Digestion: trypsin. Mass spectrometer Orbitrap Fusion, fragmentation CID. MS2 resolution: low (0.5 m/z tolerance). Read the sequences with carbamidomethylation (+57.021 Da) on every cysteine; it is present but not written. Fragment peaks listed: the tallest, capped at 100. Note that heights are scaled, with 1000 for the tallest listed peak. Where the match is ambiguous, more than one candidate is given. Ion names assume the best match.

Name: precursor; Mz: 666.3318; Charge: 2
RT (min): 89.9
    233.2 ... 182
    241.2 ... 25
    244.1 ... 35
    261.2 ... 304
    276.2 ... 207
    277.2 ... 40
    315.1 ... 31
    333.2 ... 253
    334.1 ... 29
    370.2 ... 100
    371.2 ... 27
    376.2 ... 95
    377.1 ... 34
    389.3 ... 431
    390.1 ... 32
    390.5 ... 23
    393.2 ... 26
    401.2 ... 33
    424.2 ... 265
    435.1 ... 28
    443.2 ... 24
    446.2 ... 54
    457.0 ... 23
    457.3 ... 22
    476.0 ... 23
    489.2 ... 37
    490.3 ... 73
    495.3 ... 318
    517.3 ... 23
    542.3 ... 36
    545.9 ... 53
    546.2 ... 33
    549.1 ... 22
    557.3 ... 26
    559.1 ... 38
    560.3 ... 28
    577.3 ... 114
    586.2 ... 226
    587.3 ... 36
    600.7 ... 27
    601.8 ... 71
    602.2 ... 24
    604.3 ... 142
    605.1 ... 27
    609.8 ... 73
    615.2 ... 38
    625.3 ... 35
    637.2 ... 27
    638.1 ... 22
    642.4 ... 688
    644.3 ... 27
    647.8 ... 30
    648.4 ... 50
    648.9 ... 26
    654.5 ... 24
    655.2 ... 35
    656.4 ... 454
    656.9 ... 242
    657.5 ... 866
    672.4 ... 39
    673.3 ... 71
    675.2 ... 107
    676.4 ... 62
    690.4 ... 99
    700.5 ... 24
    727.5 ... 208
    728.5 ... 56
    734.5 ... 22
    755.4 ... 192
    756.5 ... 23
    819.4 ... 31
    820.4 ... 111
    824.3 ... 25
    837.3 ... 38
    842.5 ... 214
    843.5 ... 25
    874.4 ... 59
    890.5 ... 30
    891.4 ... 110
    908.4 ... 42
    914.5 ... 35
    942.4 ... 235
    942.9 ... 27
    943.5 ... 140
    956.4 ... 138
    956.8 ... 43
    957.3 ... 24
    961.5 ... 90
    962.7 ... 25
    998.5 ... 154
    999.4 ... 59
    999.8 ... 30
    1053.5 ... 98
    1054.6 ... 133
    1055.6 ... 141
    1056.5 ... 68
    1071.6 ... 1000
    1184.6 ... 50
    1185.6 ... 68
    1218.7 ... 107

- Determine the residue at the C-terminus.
  Lysine (K)

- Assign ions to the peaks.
  424.2 y3 | 495.3 y4 | 642.4 y5 | 755.4 y6 | 842.5 y7 | 956.4 y8 | 1071.6 y9 | 1218.7 y10 | 376.2 b3 | 490.3 b4 | 577.3 b5 | 690.4 b6 | 837.3 b7 | 1185.6 b10 | 625.3 y5-NH3 | 672.4 b6-H2O | 673.3 b6-NH3 | 819.4 b7-H2O | 820.4 b7-NH3 | 890.5 b8-H2O | 891.4 b8-NH3 | 233.2 a2 | 261.2 y2 or b2 | 1053.5 b9-H2O or y9-H2O | 1054.6 b9-NH3 or y9-NH3 | 657.5 precursor-H2O²⁺ | 377.1 b3 M+1 | 756.5 y6 M+1 | 843.5 y7 M+1

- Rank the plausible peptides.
  1. IFDNSIFAYNK (almost certain)

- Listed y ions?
  y3, y4, y5, y6, y7, y8, y9 and y10.

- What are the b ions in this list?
  b3, b4, b5, b6, b7 and b10.

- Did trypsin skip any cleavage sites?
  None.